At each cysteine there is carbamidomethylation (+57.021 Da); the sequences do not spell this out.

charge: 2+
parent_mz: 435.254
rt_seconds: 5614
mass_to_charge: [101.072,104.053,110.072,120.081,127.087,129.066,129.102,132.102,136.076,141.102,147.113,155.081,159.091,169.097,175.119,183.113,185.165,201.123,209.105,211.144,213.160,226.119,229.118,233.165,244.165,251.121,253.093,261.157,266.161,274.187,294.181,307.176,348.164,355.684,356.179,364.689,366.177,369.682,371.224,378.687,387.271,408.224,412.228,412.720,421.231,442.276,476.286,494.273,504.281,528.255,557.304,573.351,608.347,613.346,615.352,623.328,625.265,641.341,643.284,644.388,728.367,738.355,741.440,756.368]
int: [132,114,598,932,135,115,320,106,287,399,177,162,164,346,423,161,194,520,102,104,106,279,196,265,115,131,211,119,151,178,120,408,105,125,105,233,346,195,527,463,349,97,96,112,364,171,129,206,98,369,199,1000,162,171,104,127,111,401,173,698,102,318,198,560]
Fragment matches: a2 at 101.072, b2 at 129.066, Imm-W at 159.091, y1 at 175.119, b3 at 226.119, y2 at 274.187, y6(2+) at 371.224, y3 at 387.271, y4 at 573.351, y5 at 644.388, y6 at 741.440
Likeliest peptide: AGPAWIVR
P(correct): 0.99
PTMs: none
Intensity explained: 25%
Bonds covered: 6 of 7
Protein's organism: Homo sapiens
Precursor neutral mass: 868.493 Da
Order not shown by the fragments: A1-G2

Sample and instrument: The sample material stems from Homo sapiens. Experimental condition: material: brain tissue; clinical group: idiopathic Parkinson's disease. Protease: trypsin. The fragmentation method was HCD, and the measurements were made on Q Exactive HF.